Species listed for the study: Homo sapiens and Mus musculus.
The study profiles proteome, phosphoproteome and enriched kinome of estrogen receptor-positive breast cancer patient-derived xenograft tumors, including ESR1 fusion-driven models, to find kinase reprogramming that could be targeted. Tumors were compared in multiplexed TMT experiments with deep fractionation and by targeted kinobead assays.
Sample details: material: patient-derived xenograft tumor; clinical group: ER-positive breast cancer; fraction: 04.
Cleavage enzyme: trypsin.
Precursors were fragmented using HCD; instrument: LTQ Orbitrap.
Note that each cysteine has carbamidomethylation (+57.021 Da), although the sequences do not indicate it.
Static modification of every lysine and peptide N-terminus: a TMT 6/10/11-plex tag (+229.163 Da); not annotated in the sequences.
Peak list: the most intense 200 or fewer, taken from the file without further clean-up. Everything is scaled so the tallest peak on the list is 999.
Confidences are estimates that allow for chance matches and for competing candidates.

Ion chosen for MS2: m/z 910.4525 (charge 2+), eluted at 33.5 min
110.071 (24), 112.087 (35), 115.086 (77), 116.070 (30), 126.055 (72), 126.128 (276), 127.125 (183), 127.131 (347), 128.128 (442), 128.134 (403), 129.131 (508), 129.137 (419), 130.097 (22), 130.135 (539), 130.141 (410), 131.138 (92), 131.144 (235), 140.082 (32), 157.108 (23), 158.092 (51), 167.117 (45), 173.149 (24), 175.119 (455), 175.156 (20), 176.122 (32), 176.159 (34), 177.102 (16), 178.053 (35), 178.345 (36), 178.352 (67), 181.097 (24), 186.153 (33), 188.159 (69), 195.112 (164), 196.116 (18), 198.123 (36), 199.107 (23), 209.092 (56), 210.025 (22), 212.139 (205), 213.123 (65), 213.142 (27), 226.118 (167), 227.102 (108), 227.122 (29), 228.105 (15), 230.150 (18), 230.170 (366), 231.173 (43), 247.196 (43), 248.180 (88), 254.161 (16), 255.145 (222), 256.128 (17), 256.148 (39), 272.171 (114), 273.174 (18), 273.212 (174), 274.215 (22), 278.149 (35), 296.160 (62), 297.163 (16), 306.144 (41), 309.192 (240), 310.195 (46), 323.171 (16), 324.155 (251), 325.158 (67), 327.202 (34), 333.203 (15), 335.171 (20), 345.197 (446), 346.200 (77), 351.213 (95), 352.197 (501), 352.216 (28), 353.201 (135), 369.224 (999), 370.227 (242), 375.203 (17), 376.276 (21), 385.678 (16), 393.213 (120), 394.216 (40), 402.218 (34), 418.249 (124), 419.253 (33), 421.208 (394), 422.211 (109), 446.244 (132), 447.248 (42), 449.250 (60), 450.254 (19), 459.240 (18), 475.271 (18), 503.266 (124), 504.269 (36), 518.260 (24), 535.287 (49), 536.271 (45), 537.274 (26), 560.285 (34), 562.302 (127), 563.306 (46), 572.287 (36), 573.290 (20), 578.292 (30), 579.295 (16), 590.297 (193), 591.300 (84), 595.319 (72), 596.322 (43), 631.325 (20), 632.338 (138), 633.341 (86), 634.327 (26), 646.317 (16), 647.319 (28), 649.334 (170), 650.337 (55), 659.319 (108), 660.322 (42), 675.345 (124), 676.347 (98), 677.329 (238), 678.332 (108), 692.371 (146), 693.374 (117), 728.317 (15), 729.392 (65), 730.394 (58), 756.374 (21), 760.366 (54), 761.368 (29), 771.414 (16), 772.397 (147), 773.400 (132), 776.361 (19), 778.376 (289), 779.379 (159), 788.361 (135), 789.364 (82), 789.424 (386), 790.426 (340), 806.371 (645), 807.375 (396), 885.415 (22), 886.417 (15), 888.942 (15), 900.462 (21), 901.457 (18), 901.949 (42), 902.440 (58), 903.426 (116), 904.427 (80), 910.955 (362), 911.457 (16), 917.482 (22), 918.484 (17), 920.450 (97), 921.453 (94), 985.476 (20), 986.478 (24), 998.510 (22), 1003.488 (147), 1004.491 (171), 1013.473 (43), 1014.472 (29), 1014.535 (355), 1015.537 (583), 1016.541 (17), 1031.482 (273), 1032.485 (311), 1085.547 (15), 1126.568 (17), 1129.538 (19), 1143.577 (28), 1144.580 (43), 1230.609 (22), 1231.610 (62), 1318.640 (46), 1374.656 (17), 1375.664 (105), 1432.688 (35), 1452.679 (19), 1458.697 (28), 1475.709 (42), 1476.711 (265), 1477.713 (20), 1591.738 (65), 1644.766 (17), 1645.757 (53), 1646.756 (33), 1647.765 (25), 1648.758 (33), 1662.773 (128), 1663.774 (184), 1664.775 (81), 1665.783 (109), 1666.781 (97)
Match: DTGSSEPQPPPEPPR (confidence 0.99)
PTMs: only the fixed ones; Theoretical neutral mass: 1818.8951 Da; Precursor mass error: -2.6 ppm; Matched intensity: 74%; Backbone bonds with an ion: 13 of 14; Species: Homo sapiens; Neutral mass: 1818.890 Da; Residues whose order the peaks leave open: P11-E12
Fragment ions:
- imm. R-NH3, 112.087
- reporter ion, 126.128
- reporter ion, 127.125
- reporter ion, 127.131
- reporter ion, 128.128
- reporter ion, 128.134
- reporter ion, 129.131
- reporter ion, 129.137
- reporter ion, 130.135
- reporter ion, 130.141
- reporter ion, 131.138
- reporter ion, 131.144
- y1-H2O, 157.108
- y1-NH3, 158.092
- int(PP-CO), 167.117
- y1, 175.119
- y1 iso1, 176.122
- int(PP), 195.112
- int(PP) iso1, 196.116
- int(PQ-CO), 198.123
- int(EP-CO), 199.107
- int(EP-H2O), 209.092
- int(PQ), 226.118
- int(EP), 227.102
- int(PQ) iso1, 227.122
- int(EP) iso1, 228.105
- whole tag, 230.170
- whole tag iso1, 231.173
- y2-H2O, 254.161
- y2-NH3, 255.145
- y2-NH3 iso1, 256.148
- y2, 272.171
- y2 iso1, 273.174
- int(PPE-H2O), 306.144
- int(PQP), 323.171
- int(PPE), 324.155
- int(PPE) iso1, 325.158
- b1, 345.197
- b1 iso1, 346.200
- y3-H2O, 351.213
- y3-NH3, 352.197
- y3-H2O iso1, 352.216
- y3-NH3 iso1, 353.201
- y3, 369.224
- y3 iso1, 370.227
- a2, 418.249
- a2 iso1, 419.253
- int(PPPE), 421.208
- int(PPPE) iso1, 422.211
- b2, 446.244
- b2 iso1, 447.248
- y8++, 459.240
- a3, 475.271
- b3, 503.266
- b3 iso1, 504.269
- int(PPPEP), 518.260
- a4, 562.302
- a4 iso1, 563.306
- y10++, 572.287
- y5-NH3, 578.292
- y5-NH3 iso1, 579.295
- b4, 590.297
- b4 iso1, 591.300
- y5, 595.319
- y5 iso1, 596.322
- int(PQPPPE), 646.317
- a5, 649.334
- a5 iso1, 650.337
- y12++, 659.319
- y6-NH3, 675.345
- y6-NH3 iso1, 676.347
- b5, 677.329
- b5 iso1, 678.332
- y6, 692.371
- y6 iso1, 693.374
- y7-H2O, 771.414
- y7-NH3, 772.397
- y7-NH3 iso1, 773.400
- a6, 778.376
- a6 iso1, 779.379
- b6-H2O, 788.361
- b6-H2O iso1, 789.364
- y7, 789.424
- y7 iso1, 790.426
- b6, 806.371
- b6 iso1, 807.375
- b7-H2O, 885.415
- b7-H2O iso1, 886.417
- y8-NH3, 900.462
- y8-NH3 iso1, 901.457
- b7, 903.426
- b7 iso1, 904.427
- y8, 917.482
- y8 iso1, 918.484
- a8, 1003.488
- a8 iso1, 1004.491
- b8-H2O, 1013.473
- b8-H2O iso1, 1014.472
- y9, 1014.535
- b8, 1031.482
- b8 iso1, 1032.485
- y10, 1143.577
- y11, 1230.609
- y13, 1374.656
- y14, 1475.709